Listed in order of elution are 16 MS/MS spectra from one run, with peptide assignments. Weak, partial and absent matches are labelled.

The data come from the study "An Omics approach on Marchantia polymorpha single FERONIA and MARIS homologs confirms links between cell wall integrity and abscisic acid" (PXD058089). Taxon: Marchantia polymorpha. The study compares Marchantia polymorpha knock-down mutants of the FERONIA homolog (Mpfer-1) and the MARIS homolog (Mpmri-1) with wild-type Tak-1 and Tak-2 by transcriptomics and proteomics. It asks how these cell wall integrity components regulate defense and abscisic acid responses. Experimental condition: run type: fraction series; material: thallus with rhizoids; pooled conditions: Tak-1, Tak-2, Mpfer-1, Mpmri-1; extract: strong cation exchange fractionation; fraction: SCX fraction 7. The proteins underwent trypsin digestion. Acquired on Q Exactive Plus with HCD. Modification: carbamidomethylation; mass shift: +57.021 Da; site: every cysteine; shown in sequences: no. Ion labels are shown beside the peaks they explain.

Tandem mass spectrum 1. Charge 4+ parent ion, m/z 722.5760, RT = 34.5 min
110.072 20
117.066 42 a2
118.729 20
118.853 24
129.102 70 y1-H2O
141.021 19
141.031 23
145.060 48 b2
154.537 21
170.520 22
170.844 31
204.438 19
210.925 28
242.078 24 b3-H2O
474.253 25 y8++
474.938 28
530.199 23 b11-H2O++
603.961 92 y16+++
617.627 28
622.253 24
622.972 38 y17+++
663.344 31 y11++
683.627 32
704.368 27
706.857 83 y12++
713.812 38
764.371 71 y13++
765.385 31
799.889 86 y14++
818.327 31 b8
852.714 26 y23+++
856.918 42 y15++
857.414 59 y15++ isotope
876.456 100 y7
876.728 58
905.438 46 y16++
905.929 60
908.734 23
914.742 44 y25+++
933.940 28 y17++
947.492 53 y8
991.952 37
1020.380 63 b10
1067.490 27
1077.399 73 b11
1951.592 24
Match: GSDADRDTSDGPNADSSYKAPYRPSEK at M+1
Certainty: fairly high, 90%
Calculated monoisotopic mass: 2885.2700 Da
Taxon: Marchantia polymorpha
Neutral mass: 2886.275 Da (M+1 peak)

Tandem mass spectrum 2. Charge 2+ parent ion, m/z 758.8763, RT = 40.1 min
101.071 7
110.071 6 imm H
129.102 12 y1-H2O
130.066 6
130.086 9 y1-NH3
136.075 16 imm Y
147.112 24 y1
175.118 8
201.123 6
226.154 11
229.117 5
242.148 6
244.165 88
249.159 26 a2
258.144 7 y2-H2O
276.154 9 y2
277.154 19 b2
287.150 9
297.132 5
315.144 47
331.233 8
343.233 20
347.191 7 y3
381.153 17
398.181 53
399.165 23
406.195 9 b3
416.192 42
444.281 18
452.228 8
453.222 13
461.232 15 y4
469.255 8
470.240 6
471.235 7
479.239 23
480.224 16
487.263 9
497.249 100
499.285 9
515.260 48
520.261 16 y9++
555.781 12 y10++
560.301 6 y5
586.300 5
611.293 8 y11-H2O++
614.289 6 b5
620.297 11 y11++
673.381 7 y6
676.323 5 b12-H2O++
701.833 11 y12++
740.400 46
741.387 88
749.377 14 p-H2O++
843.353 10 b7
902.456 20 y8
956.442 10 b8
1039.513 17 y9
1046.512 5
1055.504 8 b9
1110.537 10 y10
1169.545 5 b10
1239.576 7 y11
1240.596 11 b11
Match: LYEAHNDIVNAEK at M+1
Certainty: high, 99%
Calculated monoisotopic mass: 1514.7365 Da
Taxon: Marchantia polymorpha
Neutral mass: 1515.738 Da (M+1 peak)

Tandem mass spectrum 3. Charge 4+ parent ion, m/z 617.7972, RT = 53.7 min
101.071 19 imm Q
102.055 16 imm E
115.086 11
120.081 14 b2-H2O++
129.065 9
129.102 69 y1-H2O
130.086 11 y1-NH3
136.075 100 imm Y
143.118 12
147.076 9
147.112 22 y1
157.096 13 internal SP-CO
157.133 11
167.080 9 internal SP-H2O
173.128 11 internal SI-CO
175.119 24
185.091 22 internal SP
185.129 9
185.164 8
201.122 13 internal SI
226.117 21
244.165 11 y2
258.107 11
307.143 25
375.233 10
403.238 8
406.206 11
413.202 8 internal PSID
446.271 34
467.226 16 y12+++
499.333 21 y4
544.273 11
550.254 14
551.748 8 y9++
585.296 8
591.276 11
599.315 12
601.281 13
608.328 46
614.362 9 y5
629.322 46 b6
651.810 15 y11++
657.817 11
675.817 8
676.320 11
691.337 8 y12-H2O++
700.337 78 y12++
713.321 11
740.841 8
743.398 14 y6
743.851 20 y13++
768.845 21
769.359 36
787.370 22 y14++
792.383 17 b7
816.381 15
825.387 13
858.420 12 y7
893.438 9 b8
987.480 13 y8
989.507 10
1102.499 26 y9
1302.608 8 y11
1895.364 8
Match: KQSGLDYTSSPSIDEDEDVRPK at M+2
Certainty: high, 99%
Calculated monoisotopic mass: 2465.1558 Da
Taxon: Marchantia polymorpha
Neutral mass: 2467.160 Da (M+2 peak)

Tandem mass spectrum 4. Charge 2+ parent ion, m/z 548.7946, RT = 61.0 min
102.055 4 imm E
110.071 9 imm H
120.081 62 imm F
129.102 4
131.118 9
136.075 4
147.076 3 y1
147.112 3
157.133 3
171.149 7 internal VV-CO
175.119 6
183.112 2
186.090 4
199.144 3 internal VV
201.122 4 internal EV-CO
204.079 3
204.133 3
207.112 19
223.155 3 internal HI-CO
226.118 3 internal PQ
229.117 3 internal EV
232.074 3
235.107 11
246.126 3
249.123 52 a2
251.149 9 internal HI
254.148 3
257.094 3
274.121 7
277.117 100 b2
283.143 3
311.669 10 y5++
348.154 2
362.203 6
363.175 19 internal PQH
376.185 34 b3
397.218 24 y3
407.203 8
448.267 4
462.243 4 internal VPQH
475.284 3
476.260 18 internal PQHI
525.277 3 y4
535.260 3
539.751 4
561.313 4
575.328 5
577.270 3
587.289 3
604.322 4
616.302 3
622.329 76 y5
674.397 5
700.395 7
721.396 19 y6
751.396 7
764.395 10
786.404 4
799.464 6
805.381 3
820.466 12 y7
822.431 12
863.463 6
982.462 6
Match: FEVVPQHIQ
Certainty: high, 99%
Calculated monoisotopic mass: 1095.5713 Da
Taxon: Marchantia polymorpha
Neutral mass: 1095.575 Da

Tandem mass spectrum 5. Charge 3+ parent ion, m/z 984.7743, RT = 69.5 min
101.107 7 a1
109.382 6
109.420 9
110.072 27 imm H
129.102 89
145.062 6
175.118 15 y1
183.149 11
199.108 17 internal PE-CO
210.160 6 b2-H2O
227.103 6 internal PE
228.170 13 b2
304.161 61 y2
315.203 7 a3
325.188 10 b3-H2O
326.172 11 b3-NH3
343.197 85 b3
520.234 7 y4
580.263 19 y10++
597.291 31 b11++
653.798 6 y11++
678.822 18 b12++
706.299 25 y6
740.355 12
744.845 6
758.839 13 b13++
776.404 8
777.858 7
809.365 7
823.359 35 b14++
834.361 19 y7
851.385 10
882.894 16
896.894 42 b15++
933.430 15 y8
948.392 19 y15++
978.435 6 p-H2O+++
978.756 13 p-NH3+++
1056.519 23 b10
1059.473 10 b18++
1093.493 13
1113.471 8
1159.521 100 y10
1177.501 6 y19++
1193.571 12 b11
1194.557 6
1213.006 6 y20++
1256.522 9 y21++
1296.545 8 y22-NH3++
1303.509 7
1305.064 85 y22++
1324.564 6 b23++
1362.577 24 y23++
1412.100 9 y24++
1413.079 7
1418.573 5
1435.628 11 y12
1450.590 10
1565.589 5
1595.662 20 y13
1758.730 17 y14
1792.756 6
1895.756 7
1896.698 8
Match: KVDPSAEESIHYCEFPEVQGETDER at M+1
Certainty: high, 99%
Calculated monoisotopic mass: 2950.2927 Da
Neutral mass: 2951.301 Da (M+1 peak)

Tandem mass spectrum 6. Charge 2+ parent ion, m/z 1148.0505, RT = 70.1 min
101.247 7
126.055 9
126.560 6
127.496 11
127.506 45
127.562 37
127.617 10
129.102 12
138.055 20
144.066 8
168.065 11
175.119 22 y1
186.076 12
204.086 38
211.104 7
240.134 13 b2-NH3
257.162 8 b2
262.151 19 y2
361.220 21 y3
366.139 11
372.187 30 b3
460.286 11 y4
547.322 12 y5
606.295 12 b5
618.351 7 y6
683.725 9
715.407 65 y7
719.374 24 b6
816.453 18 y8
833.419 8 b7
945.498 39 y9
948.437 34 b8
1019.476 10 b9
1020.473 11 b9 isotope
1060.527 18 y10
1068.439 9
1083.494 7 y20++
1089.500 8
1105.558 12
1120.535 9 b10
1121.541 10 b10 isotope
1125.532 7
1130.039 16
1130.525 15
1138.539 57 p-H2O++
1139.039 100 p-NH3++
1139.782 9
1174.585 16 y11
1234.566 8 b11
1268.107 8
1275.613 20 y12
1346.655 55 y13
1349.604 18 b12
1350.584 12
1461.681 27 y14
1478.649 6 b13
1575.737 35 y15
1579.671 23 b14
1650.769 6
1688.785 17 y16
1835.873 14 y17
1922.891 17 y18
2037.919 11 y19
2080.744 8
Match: KQDSFLNDATNDETPASVVSR at M+1
Certainty: high, 99%
Calculated monoisotopic mass: 2293.0822 Da
Neutral mass: 2294.086 Da (M+1 peak)

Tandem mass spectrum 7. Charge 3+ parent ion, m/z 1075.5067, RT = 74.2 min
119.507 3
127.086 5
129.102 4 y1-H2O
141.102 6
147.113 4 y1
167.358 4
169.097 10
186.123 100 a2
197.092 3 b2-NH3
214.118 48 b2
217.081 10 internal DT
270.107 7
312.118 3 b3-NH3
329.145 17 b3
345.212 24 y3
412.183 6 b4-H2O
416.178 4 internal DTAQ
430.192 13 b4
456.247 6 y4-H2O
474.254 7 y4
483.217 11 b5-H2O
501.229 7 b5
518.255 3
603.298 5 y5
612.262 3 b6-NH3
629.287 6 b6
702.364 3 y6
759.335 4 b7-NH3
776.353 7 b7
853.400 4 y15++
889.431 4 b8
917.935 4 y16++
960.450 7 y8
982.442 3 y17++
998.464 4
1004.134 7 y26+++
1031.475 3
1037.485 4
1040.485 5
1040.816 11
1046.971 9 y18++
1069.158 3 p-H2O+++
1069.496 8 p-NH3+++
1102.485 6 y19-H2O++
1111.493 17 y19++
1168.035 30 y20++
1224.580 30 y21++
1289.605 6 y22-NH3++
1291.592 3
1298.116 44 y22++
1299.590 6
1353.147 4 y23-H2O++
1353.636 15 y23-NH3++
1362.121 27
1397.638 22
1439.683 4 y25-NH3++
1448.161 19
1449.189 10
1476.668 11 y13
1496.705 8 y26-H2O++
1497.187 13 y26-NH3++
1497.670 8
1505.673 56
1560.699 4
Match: NVDTAQFLLEEEETKGESKDEEVEEPTK at M+1
Certainty: high, 99%
Calculated monoisotopic mass: 3222.4940 Da
Neutral mass: 3223.498 Da (M+1 peak)

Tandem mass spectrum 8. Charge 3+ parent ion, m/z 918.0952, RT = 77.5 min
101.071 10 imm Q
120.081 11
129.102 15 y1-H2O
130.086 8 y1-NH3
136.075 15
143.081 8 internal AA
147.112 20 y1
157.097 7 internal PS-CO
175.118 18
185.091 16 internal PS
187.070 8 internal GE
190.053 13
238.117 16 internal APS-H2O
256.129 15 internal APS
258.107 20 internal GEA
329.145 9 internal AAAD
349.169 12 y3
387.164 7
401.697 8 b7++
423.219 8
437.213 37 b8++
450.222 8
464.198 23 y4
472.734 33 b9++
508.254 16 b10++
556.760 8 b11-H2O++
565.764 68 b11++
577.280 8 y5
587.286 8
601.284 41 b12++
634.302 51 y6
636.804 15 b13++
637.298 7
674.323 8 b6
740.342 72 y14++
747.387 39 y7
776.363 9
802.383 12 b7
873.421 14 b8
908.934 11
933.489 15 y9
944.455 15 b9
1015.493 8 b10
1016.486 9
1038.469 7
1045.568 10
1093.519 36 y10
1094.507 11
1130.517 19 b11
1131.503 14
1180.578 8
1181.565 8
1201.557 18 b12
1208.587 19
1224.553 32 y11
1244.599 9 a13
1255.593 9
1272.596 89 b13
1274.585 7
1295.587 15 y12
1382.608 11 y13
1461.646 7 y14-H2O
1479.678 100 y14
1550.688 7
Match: LRGEAM(+15.99)QAAADAAPSAMCSVIGLDSDK at M+1
Certainty: high, 99%
Calculated monoisotopic mass: 2750.2674 Da
Neutral mass: 2751.264 Da (M+1 peak)

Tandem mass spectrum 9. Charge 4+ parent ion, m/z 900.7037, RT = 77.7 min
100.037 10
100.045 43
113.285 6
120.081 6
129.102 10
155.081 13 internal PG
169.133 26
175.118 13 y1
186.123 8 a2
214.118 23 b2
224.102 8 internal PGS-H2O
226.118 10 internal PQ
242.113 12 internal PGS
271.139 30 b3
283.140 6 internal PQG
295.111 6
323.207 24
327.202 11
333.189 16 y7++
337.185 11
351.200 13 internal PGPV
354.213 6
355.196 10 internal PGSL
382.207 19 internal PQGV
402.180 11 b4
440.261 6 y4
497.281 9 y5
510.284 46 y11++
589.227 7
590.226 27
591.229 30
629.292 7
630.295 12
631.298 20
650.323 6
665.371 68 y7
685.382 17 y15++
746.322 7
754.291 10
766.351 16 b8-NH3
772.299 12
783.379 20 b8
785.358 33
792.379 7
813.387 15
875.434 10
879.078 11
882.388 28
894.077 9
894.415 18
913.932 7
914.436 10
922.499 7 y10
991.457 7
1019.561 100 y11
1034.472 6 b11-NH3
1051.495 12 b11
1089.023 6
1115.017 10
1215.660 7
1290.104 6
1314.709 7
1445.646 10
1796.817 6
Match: NVGMPQGVPGNPPLGQHGQSM(+15.99)QPGPVPGSLPAGPPAR at M+3
Certainty: medium, 70%
Neutral mass: 3598.786 Da (M+3 peak)

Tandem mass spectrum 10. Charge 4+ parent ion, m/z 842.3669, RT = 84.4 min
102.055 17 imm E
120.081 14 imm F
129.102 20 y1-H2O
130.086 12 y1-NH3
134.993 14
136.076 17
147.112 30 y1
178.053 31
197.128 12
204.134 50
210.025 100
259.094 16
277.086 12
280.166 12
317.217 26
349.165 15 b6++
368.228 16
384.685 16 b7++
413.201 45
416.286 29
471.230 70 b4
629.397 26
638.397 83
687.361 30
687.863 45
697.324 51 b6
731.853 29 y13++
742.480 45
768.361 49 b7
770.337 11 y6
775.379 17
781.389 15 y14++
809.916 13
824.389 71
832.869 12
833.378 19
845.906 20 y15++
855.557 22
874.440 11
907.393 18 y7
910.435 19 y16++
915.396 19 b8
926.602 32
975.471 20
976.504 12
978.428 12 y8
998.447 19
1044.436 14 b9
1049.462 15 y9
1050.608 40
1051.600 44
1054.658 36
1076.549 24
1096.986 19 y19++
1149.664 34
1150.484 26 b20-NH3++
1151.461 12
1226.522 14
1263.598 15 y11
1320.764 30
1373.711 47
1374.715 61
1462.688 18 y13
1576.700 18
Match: RAENPEAM(+15.99)EEDEEEEVAQITAAHFEESMK at M+1
Certainty: high, 99%
Calculated monoisotopic mass: 3364.4347 Da
Taxon: Marchantia polymorpha
Neutral mass: 3365.438 Da (M+1 peak)

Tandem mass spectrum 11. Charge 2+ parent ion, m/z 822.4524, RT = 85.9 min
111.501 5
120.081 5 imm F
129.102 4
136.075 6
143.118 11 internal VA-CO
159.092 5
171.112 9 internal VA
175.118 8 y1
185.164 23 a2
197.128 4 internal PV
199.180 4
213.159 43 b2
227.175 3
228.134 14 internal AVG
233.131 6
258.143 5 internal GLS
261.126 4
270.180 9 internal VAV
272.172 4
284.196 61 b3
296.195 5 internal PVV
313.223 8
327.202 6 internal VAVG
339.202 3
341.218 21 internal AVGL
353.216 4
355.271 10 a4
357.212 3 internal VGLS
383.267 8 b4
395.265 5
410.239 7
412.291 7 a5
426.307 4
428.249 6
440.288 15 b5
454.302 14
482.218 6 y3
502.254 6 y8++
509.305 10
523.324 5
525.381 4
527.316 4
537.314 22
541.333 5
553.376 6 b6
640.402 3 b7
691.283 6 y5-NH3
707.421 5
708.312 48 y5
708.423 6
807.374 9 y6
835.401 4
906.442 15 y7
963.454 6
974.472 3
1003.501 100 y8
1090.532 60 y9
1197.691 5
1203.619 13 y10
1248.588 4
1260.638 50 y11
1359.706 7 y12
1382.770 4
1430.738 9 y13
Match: IVAVGLSPVVPEFCR at M+1
Certainty: high, 99%
Calculated monoisotopic mass: 1641.8912 Da
Taxon: Marchantia polymorpha
Neutral mass: 1642.890 Da (M+1 peak)

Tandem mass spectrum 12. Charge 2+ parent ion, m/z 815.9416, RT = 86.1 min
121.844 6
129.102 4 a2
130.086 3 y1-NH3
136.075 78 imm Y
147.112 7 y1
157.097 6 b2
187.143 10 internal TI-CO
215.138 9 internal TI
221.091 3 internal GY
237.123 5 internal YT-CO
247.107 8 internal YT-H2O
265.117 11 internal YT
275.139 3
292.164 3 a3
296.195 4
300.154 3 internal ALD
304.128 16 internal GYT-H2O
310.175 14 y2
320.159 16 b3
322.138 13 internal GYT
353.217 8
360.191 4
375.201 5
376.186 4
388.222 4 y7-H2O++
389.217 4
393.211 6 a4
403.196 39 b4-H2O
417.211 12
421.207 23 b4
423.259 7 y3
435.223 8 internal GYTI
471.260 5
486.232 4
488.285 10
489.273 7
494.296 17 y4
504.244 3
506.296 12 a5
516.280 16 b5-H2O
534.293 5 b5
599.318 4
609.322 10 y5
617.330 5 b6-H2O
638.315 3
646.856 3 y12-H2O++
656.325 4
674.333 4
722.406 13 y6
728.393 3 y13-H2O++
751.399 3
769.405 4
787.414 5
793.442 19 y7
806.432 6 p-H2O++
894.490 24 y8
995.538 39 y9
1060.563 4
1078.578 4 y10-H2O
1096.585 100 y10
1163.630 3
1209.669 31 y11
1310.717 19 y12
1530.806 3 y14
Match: VGYTITTTALDALYK at M+1
Certainty: high, 99%
Calculated monoisotopic mass: 1628.8661 Da
Neutral mass: 1629.869 Da (M+1 peak)

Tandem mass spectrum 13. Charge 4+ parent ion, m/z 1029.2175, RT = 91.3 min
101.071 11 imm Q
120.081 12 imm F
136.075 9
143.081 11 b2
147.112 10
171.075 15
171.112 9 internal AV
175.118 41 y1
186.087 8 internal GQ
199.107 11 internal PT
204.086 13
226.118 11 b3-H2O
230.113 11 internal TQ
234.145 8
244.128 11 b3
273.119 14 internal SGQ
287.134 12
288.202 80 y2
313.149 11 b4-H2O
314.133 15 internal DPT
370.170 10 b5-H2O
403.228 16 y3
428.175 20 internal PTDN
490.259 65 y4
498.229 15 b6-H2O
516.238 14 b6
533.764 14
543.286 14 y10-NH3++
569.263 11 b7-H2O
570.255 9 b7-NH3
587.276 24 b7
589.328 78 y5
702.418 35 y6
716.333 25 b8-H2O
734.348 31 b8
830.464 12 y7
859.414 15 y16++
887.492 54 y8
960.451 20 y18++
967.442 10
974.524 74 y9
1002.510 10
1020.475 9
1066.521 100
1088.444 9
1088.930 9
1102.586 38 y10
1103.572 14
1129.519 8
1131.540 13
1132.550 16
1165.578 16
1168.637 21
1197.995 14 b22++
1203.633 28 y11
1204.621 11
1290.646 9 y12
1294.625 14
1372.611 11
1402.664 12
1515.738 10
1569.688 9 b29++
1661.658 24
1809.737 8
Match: AATSGQAFPQAVFDHWEMMSSDPTDNSTQSGQIVSDIR at M+2
Certainty: high, 98%
Calculated monoisotopic mass: 4110.8324 Da
Taxon: Marchantia polymorpha
Neutral mass: 4112.841 Da (M+2 peak)

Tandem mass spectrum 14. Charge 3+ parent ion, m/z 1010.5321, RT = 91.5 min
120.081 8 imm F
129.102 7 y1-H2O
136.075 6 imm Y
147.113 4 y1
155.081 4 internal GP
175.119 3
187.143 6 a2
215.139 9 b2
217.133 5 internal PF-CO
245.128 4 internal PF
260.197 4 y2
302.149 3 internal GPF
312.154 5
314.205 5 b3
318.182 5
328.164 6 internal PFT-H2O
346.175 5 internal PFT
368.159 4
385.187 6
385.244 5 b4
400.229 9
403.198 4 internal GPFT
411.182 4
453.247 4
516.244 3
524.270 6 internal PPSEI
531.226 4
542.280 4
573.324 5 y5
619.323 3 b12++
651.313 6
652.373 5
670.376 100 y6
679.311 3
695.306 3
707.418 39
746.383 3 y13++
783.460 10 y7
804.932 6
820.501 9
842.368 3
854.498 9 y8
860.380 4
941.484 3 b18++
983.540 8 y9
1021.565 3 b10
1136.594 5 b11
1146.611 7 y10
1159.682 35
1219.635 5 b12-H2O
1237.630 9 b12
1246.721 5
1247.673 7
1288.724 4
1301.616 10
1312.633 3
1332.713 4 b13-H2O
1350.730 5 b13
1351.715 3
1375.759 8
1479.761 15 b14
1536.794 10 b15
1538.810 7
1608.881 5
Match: TLVAIGTHDLDTLEGPFTYEALPPSEIK at M+2
Certainty: fairly high, 90%
Calculated monoisotopic mass: 3026.5488 Da
Taxon: Marchantia polymorpha
Neutral mass: 3028.574 Da (M+2 peak)

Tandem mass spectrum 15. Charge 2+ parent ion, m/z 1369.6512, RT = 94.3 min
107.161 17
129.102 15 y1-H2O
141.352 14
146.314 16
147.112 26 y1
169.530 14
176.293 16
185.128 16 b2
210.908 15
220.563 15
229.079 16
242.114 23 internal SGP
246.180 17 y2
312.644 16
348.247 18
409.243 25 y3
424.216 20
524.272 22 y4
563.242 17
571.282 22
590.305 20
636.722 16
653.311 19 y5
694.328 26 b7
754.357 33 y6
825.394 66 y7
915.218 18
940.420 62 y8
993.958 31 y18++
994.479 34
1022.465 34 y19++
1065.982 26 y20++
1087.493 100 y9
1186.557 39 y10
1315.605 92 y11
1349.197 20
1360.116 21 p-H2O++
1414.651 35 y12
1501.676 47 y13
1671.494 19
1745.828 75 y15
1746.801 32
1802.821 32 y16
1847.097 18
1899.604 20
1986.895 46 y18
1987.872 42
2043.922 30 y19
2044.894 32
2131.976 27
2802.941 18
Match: IATSSFSGPSGPFSVEVFDATEDYVK at M+1
Certainty: high, 99%
Calculated monoisotopic mass: 2736.2807 Da
Neutral mass: 2737.288 Da (M+1 peak)

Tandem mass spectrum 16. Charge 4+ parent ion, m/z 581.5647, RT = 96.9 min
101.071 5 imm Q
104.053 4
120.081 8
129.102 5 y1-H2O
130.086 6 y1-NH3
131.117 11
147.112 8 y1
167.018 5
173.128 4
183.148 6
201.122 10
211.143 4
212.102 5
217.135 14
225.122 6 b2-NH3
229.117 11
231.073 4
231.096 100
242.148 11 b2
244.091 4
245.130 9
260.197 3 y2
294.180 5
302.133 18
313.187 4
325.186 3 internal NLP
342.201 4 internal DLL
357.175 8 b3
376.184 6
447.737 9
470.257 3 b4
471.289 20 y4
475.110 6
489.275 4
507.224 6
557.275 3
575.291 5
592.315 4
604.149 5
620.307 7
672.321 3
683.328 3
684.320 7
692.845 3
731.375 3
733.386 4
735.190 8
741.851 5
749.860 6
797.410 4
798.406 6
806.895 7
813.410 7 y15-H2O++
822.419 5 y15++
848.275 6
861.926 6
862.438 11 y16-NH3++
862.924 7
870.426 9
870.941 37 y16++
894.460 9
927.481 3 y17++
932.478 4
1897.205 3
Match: LQDLLPGIINQLGPDNLPNLK plus a calcium ion in place of two protons (+37.947 Da), site not determined
Certainty: low, 40%
Neutral mass: 2322.230 Da